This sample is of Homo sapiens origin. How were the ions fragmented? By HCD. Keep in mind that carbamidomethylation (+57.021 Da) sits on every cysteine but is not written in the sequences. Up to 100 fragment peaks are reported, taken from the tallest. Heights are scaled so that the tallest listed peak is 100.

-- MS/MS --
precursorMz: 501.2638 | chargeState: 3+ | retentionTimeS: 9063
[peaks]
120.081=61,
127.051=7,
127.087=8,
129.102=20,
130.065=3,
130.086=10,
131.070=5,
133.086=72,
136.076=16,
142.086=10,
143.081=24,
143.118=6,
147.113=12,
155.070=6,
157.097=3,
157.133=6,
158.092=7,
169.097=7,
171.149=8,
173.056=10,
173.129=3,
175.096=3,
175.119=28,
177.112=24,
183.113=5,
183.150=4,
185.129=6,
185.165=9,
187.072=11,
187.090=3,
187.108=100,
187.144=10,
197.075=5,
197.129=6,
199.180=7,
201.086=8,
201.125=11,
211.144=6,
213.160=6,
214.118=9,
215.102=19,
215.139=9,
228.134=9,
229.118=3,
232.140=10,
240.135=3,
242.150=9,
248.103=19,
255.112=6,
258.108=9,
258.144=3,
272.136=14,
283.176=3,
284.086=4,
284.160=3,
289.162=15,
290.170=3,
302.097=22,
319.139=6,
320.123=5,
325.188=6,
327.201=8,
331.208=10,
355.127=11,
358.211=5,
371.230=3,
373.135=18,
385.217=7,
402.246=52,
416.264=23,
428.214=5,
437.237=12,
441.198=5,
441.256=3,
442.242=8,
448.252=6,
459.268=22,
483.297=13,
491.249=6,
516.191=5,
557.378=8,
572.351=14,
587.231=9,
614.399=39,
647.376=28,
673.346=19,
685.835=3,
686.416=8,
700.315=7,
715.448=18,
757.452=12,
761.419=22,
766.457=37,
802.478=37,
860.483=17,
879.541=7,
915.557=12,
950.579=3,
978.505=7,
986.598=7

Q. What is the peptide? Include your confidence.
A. DVDGEALSTLVLNR
Match confidence: 99%

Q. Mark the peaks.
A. 158.092 y1-17; 175.119 y1; 187.108 a2; 215.102 b2; 258.108 internal GEA; 272.136 y2-17; 284.086 internal DGE-18; 289.162 y2; 302.097 internal DGE; 327.201 internal VLN; 373.135 internal DGEA; 385.217 y3-17; 402.246 y3; 516.191 b5; 587.231 b6; 614.399 y5; 700.315 b7; 715.448 y6; 802.478 y7; 915.557 y8; 986.598 y9

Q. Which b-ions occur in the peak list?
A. b2, b5, b6 and b7.

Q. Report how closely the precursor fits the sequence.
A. The mass error is -5.9 ppm, as the calculated m/z is 501.2667.

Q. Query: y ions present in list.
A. y1, y2, y3, y5, y6, y7, y8 and y9.